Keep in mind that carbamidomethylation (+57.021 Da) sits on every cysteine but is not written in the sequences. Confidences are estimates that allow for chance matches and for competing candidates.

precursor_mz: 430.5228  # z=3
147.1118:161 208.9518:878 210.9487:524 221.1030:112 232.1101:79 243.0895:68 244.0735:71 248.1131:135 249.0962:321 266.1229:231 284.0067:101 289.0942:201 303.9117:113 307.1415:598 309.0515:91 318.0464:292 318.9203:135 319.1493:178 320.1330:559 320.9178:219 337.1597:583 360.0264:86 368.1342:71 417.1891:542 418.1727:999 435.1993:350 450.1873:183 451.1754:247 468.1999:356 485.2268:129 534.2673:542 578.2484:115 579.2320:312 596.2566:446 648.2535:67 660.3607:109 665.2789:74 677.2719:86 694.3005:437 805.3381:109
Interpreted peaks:
y1: 147.1118
y2: 307.1415
y3: 435.1993
y4: 534.2673
y5: 694.3005
b2: 266.1229
b3: 337.1597
b4: 468.1999
b5: 596.2566
y3-H2O: 417.1891
y3-NH3: 418.1727
y5-NH3: 677.2719
b2-H2O: 248.1131
b2-NH3: 249.0962
b3-H2O: 319.1493
b3-NH3: 320.1330
b4-H2O: 450.1873
b4-NH3: 451.1754
b5-H2O: 578.2484
b5-NH3: 579.2320
int QC: 289.0942
ID: QHAMQCVQCK
Conf.: high, 99%
Calculated monoisotopic mass: 1288.5475 Da
Error: -0.7 ppm
Source protein: Four and a half LIM domains protein 2 (FHL2, Q14192)
Protein positions: 157-166
Species: Homo sapiens

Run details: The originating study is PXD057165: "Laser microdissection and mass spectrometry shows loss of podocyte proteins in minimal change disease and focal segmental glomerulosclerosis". The analysed material came from Homo sapiens. Experimental condition: material: kidney glomeruli (laser-microdissected, FFPE biopsy); clinical group: control (time zero kidney transplant). The proteins underwent trypsin digestion. The mass spectrometer was Q Exactive.